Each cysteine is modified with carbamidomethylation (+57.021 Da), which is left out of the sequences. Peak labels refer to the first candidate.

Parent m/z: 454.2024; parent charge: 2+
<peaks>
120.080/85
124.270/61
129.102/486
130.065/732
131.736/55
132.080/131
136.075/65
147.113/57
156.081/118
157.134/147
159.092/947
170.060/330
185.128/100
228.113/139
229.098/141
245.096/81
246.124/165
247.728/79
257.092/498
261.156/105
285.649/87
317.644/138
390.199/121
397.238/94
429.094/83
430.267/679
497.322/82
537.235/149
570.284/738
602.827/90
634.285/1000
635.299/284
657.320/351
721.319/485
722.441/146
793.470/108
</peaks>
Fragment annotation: 129.10: y1-H2O, 147.11: y1, 159.09: immonium W, 246.12: a2, 261.16: y2, 285.65: y5-CH4SO(2+), 317.64: y5(2+), 390.20: y3, 537.24: y4, 634.29: y5, 657.32: y6-CH4SO, 721.32: y6
Possible peptides:
* WSPM(+15.99)ENK [99%]
Chemical formula: C39H58N10O13S
Observed mass: 906.390 Da

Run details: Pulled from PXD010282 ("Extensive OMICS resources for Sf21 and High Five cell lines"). The study's record names Spodoptera frugiperda and Trichoplusia ni. The sample: strain: High Five; material: cells; extract: tryptic peptides, high pH reversed-phase prefractionated; method: MaxQuant Andromeda peak list, HCD FTMS. Protease for the digest: trypsin. Fragment peaks have been charge-reduced to 1+ wherever their charge could be determined.